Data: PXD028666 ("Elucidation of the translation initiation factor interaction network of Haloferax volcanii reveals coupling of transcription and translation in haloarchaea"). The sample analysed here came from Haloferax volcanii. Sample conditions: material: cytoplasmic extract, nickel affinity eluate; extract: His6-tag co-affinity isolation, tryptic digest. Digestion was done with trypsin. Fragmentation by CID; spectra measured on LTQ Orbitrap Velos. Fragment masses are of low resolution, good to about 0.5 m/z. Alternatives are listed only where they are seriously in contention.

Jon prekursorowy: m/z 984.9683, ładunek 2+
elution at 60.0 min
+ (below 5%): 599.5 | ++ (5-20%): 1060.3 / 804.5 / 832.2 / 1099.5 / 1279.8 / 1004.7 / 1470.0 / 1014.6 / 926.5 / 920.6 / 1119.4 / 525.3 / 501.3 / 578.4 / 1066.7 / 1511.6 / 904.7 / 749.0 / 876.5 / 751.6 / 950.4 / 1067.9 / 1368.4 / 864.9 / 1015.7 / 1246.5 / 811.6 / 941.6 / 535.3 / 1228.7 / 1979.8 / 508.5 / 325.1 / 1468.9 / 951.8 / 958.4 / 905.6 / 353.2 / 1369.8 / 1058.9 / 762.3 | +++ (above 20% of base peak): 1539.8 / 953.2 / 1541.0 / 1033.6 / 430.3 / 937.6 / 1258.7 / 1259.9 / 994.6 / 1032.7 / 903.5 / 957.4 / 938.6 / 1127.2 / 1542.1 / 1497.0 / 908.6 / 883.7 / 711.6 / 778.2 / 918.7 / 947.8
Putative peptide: GITGAM[Oxidation]REAEPEPLAPQAD [90%]
Molecular formula: C82H133N23O31S
Monoisotopic mass: 1967.9259 Da
Error: -1.9 ppm
Share of listed intensity explained: 45%
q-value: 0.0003
Protein: Metal-binding protein (FQA18_03215, A0A558GE36)
Protein positions: 60-78
Neutral mass: 1967.922 Da
Fragment assignments:
- y4, 430.3
- y5, 501.3
- y7, 711.6
- a8, 804.5
- b9, 903.5
- b9 M+1, 904.7
- b18++, 918.7
- y9-NH3, 920.6
- y9, 937.6
- y9 M+1, 938.6
- y18-H2O++, 947.8
- b10-H2O, 1014.6
- b10, 1032.7
- y10, 1066.7
- y10 M+1, 1067.9
- b12, 1258.7
- b14, 1468.9
- b15, 1539.8
- b15 M+1, 1541.0